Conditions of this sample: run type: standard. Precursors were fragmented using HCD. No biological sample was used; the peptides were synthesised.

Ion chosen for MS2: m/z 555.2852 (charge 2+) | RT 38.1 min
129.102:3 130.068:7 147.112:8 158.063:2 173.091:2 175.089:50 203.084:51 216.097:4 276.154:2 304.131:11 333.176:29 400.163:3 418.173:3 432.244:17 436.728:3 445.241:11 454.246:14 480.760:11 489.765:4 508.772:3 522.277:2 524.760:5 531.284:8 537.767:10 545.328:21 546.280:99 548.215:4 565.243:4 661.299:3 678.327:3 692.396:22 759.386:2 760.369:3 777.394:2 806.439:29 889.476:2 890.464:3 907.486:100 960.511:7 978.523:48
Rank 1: MATNFLVGEK [almost certain, 99%]
Calculated mass: 1108.5587 Da | Precursor error: -2.6 ppm | Neutral mass: 1108.556 Da | Order not fixed by the main ion series: none
Annotated peaks: y1-H2O 129.10; y1 147.11; internal-AT 173.09; a2 175.09; b2 203.08; internal-TN 216.10; y2 276.15; b3 304.13; y3 333.18; b4-H2O 400.16; b4 418.17; y4 432.24; y8-H2O++ 445.24; y8++ 454.25; y9-H2O++ 480.76; y9++ 489.77; y5 545.33; precursor-H2O++ 546.28; b5-NH3 548.22; b5 565.24; b6-NH3 661.30; b6 678.33; y6 692.40; b7-H2O 759.39; b7-NH3 760.37; b7 777.39; y7 806.44; y8-H2O 889.48; y8-NH3 890.46; y8 907.49; y9-H2O 960.51; y9 978.52